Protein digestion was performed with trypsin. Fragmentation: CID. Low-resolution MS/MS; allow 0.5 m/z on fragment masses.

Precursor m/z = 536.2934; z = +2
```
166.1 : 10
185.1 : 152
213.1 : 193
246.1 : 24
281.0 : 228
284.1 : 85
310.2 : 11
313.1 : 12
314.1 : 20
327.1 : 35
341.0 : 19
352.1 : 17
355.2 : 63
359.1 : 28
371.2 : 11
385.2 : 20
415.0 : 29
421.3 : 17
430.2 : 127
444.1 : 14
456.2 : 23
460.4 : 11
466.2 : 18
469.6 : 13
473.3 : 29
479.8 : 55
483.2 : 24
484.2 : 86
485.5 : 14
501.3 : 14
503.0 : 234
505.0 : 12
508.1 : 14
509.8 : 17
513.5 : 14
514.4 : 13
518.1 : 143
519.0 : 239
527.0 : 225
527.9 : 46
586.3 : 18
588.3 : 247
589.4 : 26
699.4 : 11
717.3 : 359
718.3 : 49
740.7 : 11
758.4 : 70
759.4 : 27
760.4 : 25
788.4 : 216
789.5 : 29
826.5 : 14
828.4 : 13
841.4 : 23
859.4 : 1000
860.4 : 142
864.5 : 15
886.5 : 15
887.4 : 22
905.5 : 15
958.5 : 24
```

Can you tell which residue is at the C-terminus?
That is arginine (R).

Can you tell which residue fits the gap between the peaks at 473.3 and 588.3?
The interval measures 115.0 and matches aspartate (D), residue mass 115.0.

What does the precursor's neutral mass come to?
The calculation (m/z − 1.00728) × 2 returns 1070.572 Da.

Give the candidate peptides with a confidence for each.
1. IVAAEDNIAR [confident, 99%]

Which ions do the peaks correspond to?
185.1 = a2 | 213.1 = b2 | 246.1 = y2 | 284.1 = b3 | 327.1 = a4 | 355.2 = b4 | 359.1 = y3 | 430.2 = y8(2+) | 473.3 = y4 | 479.8 = y9(2+) | 484.2 = b5 | 527.0 = parent-H2O(2+) | 588.3 = y5 | 589.4 = y5 iso1 | 717.3 = y6 | 718.3 = y6 iso1 | 788.4 = y7 | 789.5 = y7 iso1 | 841.4 = y8-H2O | 859.4 = y8 | 860.4 = y8 iso1 | 958.5 = y9

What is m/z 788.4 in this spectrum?
Peak m/z 788.4 -> y7: the last 7 residues (AEDNIAR), charge 1+.

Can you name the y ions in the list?
y2, y3, y4, y5, y6, y7, y8 and y9.